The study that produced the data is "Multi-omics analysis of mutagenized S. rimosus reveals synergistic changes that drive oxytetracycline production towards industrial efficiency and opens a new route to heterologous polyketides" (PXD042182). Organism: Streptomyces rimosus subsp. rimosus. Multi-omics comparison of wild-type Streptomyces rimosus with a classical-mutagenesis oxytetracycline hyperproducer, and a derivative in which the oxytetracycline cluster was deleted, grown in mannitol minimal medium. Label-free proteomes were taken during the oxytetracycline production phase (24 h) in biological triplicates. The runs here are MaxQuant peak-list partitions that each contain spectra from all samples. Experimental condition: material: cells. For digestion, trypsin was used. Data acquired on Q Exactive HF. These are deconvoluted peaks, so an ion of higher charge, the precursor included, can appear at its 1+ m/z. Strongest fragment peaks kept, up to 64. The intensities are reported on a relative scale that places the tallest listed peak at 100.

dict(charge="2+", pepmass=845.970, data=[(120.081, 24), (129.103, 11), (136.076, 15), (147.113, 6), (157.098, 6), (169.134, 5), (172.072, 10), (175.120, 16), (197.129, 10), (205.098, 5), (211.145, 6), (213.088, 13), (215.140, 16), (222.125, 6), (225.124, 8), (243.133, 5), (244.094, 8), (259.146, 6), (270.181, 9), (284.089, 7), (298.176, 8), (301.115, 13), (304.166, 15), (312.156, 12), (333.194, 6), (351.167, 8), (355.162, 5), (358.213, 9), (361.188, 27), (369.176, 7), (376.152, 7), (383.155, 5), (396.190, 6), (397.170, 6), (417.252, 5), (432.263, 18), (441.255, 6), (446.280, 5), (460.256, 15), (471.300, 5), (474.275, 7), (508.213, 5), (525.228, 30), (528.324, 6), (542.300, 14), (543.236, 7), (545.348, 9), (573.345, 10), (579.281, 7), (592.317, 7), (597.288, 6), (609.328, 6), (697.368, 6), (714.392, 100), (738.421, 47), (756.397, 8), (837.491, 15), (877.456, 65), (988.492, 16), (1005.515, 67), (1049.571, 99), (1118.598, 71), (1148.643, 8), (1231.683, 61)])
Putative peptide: GVFGVLLQYPGASGAVR 0.99
Calculated monoisotopic mass: 1689.9202 Da; Bonds covered: 9 of 16; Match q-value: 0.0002; Protein match: Glycine dehydrogenase (decarboxylating) (gcvP, A0ABY3ZBT4); Measured neutral mass: 1689.925 Da
Interpreted peaks: 120.081 is imm(F); 129.103 is a2; 136.076 is imm(Y); 157.098 is b2; 175.120 is y1; 205.098 is internal-FG; 270.181 is internal-GVL; 304.166 is b3; 333.194 is a4; 361.188 is b4; 417.252 is internal-FGVL; 432.263 is a5; 460.256 is b5; 545.348 is a6; 573.345 is b6; 697.368 is y8-NH3; 714.392 is y8; 877.456 is y9; 988.492 is y10-NH3; 1005.515 is y10; 1118.598 is y11; 1231.683 is y12